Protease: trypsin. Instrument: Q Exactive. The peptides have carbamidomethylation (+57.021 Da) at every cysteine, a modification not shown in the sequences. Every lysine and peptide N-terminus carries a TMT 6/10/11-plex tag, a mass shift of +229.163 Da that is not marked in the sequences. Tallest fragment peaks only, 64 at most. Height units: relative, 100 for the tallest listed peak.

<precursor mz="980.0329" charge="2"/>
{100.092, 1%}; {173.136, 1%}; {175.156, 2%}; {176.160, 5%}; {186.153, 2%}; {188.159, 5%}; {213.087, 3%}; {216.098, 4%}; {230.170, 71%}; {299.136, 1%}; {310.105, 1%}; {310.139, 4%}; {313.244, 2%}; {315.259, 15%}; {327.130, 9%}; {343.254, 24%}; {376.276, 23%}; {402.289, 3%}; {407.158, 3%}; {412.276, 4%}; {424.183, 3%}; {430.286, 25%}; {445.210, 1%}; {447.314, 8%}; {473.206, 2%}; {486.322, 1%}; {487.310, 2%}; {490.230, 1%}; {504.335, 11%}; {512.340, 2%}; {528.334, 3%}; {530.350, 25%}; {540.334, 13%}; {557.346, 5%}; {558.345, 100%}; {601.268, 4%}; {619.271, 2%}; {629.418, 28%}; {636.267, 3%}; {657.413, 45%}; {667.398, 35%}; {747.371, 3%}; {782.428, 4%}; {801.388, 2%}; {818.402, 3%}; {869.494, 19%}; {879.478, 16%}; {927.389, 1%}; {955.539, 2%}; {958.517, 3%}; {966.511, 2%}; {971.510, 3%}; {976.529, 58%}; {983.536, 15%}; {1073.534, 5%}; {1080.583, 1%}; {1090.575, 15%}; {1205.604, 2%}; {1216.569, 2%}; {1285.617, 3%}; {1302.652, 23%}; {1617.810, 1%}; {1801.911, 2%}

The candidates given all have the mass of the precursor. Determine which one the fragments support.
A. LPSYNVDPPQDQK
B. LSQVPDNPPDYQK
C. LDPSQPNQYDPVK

Option B, LSQVPDNPPDYQK. The matched b and y ions number 3 for A, 16 for B and 2 for C.

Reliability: 0.99
Ion assignments:
213.087  int(PD)
216.098  int(SQ)
230.170  tag ion
310.139  int(PPD)
315.259  a1
327.130  int(PDN)
343.254  b1
376.276  y1
402.289  a2
407.158  int(DYQ)
412.276  b2-H2O
424.183  int(PDNP)
430.286  b2
473.206  int(PPDY)
486.322  y2-H2O
487.310  y2-NH3
504.335  y2
530.350  a3
540.334  b3-H2O
558.345  b3
629.418  a4
657.413  b4
667.398  y3
782.428  y4
869.494  b6
879.478  y5
955.539  a7
958.517  y6-H2O
966.511  b7-NH3
976.529  y6
983.536  b7
1080.583  b8
1090.575  y7
1205.604  y8
1285.617  y9-NH3
1302.652  y9